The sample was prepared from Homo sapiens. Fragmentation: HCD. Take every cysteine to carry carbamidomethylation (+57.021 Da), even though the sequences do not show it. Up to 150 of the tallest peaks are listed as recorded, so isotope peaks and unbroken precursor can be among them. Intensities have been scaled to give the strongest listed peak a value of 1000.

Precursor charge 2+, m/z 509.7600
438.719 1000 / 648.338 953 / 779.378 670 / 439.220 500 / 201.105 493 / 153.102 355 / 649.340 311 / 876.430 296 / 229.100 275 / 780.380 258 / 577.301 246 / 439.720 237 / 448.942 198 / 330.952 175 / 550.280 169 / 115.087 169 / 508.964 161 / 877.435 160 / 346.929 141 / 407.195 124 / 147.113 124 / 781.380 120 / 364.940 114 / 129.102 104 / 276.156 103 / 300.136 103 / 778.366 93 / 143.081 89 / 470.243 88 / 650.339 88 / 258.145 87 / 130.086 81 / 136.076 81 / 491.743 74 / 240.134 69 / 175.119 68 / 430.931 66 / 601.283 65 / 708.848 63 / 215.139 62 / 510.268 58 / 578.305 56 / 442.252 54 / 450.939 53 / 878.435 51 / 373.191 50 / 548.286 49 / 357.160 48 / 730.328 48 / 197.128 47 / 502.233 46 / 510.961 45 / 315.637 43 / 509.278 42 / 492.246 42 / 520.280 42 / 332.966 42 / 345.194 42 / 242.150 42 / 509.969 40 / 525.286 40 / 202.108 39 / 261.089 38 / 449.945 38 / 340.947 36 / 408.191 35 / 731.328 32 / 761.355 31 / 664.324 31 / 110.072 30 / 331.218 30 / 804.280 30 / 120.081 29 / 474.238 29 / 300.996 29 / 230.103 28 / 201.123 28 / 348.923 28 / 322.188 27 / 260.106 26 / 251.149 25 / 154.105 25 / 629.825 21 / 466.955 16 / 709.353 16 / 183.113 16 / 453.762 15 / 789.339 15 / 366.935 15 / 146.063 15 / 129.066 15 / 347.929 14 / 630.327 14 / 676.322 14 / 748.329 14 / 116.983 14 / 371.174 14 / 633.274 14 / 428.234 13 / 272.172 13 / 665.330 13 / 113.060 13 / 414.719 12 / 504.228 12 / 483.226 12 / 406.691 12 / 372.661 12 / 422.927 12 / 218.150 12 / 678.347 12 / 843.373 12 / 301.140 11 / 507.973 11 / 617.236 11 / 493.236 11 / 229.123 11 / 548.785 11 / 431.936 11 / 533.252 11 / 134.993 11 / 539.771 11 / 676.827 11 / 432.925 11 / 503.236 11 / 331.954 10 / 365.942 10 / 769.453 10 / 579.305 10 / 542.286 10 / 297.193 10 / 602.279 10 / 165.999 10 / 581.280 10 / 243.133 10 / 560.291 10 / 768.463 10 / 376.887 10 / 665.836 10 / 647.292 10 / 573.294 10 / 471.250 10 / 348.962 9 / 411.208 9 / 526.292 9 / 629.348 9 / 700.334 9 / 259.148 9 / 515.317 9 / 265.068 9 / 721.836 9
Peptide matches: {"AAPMAGLMEK": "99%"}
Share of listed intensity explained: 66%
Species: Homo sapiens
Observed mass: 1017.505 Da
Interpreted peaks: 438.719 y8(2+); 648.338 y6; 779.378 y7; 439.220 y8(2+) 13C; 201.105 int. PM-28; 649.340 y6 13C; 876.430 y8; 229.100 int. PM; 780.380 y7 13C; 577.301 y5; 439.720 y8(2+) 13C2; 115.087 a2; 877.435 y8 13C; 407.195 y3; 147.113 y1; 781.380 y7 13C2; 129.102 y1-18; 276.156 y2; 300.136 int. APM; 143.081 b2; 470.243 int. PMAGL; 650.339 y6 13C2; 258.145 y2-18; 130.086 y1-17; 240.134 b3; 601.283 int. PMAGLM; 578.305 y5 13C; 878.435 y8 13C2; 373.191 int. MAGL; 357.160 int. PMAG; 520.280 y4; 242.150 int. AGL; 202.108 int. PM-28 13C; 261.089 int. ME; 474.238 y9(2+); 230.103 int. PM 13C; 260.106 int. MAG; 129.066 int. AG; 371.174 b4; 301.140 int. APM 13C; 579.305 y5 13C2; 471.250 int. PMAGL 13C; 259.148 y2-18 13C